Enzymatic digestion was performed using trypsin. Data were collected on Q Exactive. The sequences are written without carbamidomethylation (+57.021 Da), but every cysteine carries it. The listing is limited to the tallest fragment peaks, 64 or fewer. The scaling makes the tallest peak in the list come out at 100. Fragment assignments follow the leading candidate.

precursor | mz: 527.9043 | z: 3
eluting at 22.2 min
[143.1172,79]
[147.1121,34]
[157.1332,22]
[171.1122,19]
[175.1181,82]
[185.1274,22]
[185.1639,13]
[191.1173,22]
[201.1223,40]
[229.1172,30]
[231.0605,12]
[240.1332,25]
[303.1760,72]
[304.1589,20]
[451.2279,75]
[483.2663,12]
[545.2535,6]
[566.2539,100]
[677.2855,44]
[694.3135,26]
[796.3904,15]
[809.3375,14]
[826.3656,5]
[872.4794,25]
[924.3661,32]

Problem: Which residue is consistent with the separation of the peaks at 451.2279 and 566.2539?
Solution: Measured gap 115.0260 versus residue mass 115.0269: a match to aspartate (D).

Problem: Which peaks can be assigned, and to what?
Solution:
175.1181  y(1)
304.1589  y(2)
451.2279  y(3)
566.2539  y(4)
694.3135  y(5)
809.3375  y(6)
924.3661  y(7)
545.2535  b(5)
677.2855  y(5)-NH3
240.1332  b(2)-H2O
157.1332  int. AI-CO
185.1274  int. AI
201.1223  int. ID-CO
229.1172  int. ID
231.0605  int. DD

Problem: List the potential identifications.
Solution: EKESAIDDQDFER [very strong, 99%]

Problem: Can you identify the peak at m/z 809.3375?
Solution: The peak at m/z 809.3375 comes from y(6), that is, the last 6 residues (DQDFER), charge 1+.

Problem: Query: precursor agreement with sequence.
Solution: Against the calculated m/z of 527.9058, the error is -2.8 ppm.

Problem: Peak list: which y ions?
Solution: y1, y2, y3, y4, y5, y6 and y7.

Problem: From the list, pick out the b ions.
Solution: b5.